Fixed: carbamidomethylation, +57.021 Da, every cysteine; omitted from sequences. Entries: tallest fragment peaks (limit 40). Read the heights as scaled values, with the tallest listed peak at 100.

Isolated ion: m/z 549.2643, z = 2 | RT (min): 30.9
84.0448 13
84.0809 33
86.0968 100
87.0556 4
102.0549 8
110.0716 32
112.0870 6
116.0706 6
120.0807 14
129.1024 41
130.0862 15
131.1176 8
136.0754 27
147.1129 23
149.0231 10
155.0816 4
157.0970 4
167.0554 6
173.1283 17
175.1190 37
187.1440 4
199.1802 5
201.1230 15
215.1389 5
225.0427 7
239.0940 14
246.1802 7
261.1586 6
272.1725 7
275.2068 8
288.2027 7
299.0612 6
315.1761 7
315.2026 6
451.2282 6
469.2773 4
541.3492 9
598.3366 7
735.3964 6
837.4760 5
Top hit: TM[+15.9949]NHFYLR
ID confidence: 0.99
Molecular formula: C49H72N14O13S
Theoretical neutral mass: 1096.5124 Da
Mass error: +1.5 ppm
Bonds covered: 4 of 7
Measured neutral mass: 1096.514 Da
Explained peaks: imm. L/I 86.0968, imm. N 87.0556, imm. H 110.0716, imm. R-NH3 112.0870, imm. F 120.0807, imm. Y 136.0754, y1 175.1190, y2 288.2027, y4 598.3366, y5 735.3964

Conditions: This one is from Schistosoma mansoni. Sample details: material: male posterior third (back end); time: adult, 45 days after mouse infection; sex: male. Digestion enzyme: trypsin.